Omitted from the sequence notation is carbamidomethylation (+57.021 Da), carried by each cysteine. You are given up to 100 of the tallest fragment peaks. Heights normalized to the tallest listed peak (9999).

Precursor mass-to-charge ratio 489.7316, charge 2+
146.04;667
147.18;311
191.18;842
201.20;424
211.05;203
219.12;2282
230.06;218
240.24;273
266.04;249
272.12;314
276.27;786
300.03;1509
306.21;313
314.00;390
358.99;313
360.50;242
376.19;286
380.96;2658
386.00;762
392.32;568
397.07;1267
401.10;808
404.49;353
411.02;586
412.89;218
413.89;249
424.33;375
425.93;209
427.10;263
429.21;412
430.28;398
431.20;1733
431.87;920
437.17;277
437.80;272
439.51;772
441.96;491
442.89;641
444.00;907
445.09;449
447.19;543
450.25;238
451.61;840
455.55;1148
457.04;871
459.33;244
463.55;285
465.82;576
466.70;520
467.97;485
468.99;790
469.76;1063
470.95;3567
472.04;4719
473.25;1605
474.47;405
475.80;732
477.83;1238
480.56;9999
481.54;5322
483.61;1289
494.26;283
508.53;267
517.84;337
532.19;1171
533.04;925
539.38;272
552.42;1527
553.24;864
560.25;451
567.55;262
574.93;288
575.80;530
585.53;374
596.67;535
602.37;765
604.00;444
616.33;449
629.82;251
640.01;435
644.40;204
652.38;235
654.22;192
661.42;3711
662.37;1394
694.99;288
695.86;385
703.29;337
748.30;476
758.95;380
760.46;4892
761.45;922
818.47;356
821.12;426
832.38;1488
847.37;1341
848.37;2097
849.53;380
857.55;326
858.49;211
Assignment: MSVEQQEK (0.99)
Modifications: none | Explained intensity: 37% | Cleavages seen: 6 of 7 | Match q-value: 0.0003 | Measured neutral mass: 977.449 Da
Marked peaks: 480.56: prec-H2O++; 760.46: y6+; 661.42: y5+; 380.96: y6++; 219.12: b2+; 300.03: b3-H2O+; 832.38: b7+; 662.37: y5+ 13C; 847.37: y7+; 532.19: y4+; 761.45: y6+ 13C; 191.18: a2+; 276.27: y2+; 447.19: b4+; 429.21: b4-H2O+; 703.29: b6+

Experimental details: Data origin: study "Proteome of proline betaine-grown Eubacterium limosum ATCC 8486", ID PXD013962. The sample originates from Eubacterium limosum. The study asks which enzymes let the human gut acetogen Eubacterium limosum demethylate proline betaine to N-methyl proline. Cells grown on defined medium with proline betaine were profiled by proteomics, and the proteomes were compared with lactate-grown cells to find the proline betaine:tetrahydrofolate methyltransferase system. Anaerobic cultures harvested at OD600 0.45; cryogrinding, RIPA and urea/thiourea lysis, TCA precipitation, trypsin digestion; 2D LC (high-pH C18, 8 fractions, then low-pH C18) on Orbitrap Fusion with CID/ETD ion-trap MS2. Recorded for this sample: strain: ATCC 8486; material: cells; medium: defined medium with 50 mM proline betaine; treatment: growth substrate proline betaine. enzyme=trypsin. The spectra were recorded on Orbitrap Fusion. The fragment scans are low resolution (about ±0.5 m/z).